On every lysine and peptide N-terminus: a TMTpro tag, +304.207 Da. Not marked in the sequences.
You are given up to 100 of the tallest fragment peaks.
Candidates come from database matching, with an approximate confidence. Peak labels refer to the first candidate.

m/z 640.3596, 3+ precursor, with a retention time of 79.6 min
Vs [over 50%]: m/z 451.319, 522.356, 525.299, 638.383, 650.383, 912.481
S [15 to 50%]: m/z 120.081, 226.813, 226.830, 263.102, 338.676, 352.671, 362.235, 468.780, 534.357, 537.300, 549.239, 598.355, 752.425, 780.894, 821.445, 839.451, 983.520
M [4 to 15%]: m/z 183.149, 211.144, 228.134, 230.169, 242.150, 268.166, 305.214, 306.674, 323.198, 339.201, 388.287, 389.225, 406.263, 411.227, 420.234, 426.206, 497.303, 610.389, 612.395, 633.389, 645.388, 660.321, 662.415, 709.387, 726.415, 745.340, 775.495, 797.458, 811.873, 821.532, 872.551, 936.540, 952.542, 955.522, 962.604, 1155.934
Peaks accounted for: y1 451.32; b3 650.38; b5 912.48; b6 983.52; b2 537.30; y2-CH4SO 534.36; y2 598.36; y5 2+ 468.78; immonium F 120.08; y3-CH4SO 662.42; tag ion 305.21; y3 726.42; b1 406.26; y5-CH4SO 872.55; internal PLQ 339.20; b4 797.46; y3-NH3 709.39; y4-CH4SO 775.50; y5 936.54; a6 955.52
Candidate sequences:
- TMLFDAPLQM[+15.9949]K, probability 0.99
Mods: oxidation on M10
Theoretical neutral mass: 1918.0553 Da
Precursor mass error: +0.9 ppm
Share of listed intensity explained: 41%
Neutral mass: 1918.057 Da

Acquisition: The protease here was trypsin. Mass spectrometer: Orbitrap Fusion Lumos.